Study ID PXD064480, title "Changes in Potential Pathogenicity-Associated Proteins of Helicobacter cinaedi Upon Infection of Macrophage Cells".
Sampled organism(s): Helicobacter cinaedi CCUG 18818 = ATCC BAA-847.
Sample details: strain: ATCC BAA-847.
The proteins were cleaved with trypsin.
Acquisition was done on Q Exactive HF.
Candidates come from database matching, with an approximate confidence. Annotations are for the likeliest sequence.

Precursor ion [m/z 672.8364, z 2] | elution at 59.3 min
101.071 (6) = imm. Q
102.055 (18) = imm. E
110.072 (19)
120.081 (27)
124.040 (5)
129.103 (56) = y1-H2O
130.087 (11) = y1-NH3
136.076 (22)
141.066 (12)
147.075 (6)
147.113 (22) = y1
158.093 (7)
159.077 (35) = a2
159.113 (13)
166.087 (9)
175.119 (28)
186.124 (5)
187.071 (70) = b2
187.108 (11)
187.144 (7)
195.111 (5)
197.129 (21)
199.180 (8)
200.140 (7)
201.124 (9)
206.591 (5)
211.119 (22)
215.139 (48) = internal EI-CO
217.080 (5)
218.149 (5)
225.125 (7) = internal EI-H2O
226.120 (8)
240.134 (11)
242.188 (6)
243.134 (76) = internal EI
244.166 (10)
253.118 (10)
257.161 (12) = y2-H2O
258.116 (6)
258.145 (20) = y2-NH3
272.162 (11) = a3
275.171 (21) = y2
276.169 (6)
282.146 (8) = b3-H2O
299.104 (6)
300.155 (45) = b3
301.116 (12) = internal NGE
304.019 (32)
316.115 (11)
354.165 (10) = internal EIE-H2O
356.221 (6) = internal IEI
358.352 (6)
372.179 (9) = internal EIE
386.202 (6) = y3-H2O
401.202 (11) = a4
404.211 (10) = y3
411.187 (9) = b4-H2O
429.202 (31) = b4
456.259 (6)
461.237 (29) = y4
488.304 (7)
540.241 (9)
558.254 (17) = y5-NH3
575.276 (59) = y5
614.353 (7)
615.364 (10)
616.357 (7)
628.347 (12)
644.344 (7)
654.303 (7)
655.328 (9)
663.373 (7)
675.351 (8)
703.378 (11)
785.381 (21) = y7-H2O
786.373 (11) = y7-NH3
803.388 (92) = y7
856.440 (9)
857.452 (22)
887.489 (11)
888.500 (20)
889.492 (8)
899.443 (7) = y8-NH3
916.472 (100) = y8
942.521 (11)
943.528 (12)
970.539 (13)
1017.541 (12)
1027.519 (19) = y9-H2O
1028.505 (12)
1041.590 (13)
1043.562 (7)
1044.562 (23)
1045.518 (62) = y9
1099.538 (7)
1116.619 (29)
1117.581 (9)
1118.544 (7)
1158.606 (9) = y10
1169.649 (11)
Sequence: GEIEIEVNGEQK
Confidence: confident
Runners-up: none found
Molecular formula: C56H93N15O23; Monoisotopic mass: 1343.6569 Da; Backbone bonds with an ion: 9 of 11; From protein: Truncated aspartyl/glutamyl-tRNA amidotransferase subunit B (HCBAA847_1919, A0AAI8MKD5); Protein positions: 104-115; Protein's organism: Helicobacter cinaedi; Observed mass: 1343.658 Da